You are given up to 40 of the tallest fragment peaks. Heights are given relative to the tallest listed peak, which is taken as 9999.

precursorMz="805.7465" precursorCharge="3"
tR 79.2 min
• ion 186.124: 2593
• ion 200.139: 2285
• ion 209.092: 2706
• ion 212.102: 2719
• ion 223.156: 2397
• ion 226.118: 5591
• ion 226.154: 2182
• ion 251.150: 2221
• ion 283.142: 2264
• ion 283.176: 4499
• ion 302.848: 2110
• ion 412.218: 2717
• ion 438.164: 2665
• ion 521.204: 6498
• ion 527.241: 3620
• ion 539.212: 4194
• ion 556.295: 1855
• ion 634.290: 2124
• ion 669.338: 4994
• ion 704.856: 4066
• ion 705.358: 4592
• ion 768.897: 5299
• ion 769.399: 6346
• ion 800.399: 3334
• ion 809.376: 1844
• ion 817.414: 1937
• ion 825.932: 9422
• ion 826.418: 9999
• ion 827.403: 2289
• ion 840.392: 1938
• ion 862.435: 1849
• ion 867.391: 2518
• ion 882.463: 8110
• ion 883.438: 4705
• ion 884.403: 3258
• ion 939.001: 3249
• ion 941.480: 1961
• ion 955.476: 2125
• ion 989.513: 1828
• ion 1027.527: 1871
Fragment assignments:
556.295,y8++
669.338,y10++
704.856,y11++
768.897,y12++
825.932,y13++
882.463,y14++
939.001,y15++
438.164,b3
539.212,b4
817.414,y13-NH3++
521.204,b4-H2O
634.290,b5-H2O
989.513,b8-H2O
705.358,y11++ iso1
769.399,y12++ iso1
Rank 1: [Gln->pyro-Glu]-QYYTLLNKAPEYLHRFYGR
Est. probability: 90%
Formula: C115H163N29O29
Monoisotopic mass: 2414.2172 Da
Explained intensity: 47%
Cleavages seen: 8 of 18
Protein: Ras GTPase-activating protein-binding protein 2 (G3bp2, P97379)
Position in protein: 18-36

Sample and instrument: Source species: Mus musculus. Sample conditions: strain: NRAS-mutated mouse melanoma cells; material: cultured melanoma cells; medium: HAM F-12 with 10% fetal bovine serum; extract: anti-ARAF immunoprecipitation, on-bead tryptic digest. Protease used: trypsin. The instrument in this experiment was Q Exactive HF-X; ions were fragmented by HCD.